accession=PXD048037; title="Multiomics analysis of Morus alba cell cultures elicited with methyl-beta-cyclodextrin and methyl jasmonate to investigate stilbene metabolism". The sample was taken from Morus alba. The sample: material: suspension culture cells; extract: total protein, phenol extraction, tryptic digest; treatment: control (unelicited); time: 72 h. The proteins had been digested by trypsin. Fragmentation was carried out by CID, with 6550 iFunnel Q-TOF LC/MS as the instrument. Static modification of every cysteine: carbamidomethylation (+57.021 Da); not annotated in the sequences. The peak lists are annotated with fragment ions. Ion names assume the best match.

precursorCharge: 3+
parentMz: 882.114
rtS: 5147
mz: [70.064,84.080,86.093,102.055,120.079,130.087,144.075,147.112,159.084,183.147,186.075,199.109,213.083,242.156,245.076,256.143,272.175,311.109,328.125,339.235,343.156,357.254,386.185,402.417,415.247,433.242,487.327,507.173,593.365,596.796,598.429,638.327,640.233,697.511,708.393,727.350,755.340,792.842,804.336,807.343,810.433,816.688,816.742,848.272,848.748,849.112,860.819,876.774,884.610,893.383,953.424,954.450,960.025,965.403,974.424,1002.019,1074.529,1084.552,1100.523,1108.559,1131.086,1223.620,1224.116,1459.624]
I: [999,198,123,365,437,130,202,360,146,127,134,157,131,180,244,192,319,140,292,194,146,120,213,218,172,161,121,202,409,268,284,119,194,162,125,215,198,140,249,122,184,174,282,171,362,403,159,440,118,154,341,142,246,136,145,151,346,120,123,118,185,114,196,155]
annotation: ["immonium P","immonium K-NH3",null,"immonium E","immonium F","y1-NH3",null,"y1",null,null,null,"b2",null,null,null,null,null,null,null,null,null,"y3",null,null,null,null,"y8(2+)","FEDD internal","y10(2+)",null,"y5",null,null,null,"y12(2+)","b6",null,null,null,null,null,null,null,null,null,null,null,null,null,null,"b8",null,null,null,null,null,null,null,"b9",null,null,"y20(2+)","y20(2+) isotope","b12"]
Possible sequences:
- TPWIDNPEFEDDPDLYVLKPIK (90%)
Mods: none
Molecular formula: C124H182N26O38
Theoretical neutral mass: 2643.3108 Da
Cleavages seen: 10 of 21
Residues the ladder does not order: T1-P2, W3-N6, P7-E8, P13-D14, L15-V17, L18-K19, P20-I21